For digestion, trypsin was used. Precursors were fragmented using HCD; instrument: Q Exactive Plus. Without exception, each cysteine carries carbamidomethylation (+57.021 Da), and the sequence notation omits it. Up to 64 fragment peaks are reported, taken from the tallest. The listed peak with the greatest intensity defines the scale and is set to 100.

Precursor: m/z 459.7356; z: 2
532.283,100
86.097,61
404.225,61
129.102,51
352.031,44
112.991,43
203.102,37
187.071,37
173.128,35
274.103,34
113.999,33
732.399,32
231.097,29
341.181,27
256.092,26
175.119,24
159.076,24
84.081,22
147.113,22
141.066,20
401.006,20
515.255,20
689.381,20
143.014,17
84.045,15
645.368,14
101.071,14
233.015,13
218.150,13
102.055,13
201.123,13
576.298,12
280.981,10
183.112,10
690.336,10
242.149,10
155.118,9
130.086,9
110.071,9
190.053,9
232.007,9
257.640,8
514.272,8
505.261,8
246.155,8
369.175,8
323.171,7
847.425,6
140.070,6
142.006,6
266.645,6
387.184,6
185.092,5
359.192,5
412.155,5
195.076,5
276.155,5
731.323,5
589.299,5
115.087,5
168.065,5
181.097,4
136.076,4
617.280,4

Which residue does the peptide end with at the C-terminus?
Arginine (R).

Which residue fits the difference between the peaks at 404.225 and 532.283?
The residue mass of glutamine (Q) is 128.059, which matches the gap of 128.058.

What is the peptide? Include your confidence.
#1 ADSIQGTAR	secure, 99%

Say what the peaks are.
| m/z | ion |
|---|---|
| 84.045 | immonium Q-NH3 |
| 86.097 | immonium L/I |
| 101.071 | immonium Q |
| 159.076 | a2 |
| 173.128 | internal SI-CO |
| 175.119 | y1 |
| 183.112 | internal SI-H2O |
| 187.071 | b2 |
| 201.123 | internal SI |
| 242.149 | internal IQ |
| 246.155 | y2 |
| 256.092 | b3-H2O |
| 257.640 | y5-H2O++ |
| 266.645 | y5++ |
| 274.103 | b3 |
| 359.192 | a4 |
| 369.175 | b4-H2O |
| 387.184 | b4 |
| 404.225 | y4 |
| 514.272 | y5-H2O |
| 532.283 | y5 |
| 645.368 | y6 |
| 732.399 | y7 |
| 847.425 | y8 |

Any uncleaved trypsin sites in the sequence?
It has none.

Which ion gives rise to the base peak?
The ion at m/z 532.283 is y5, corresponding to the last 5 residues (QGTAR), charge 1+.

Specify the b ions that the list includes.
b2, b3 and b4.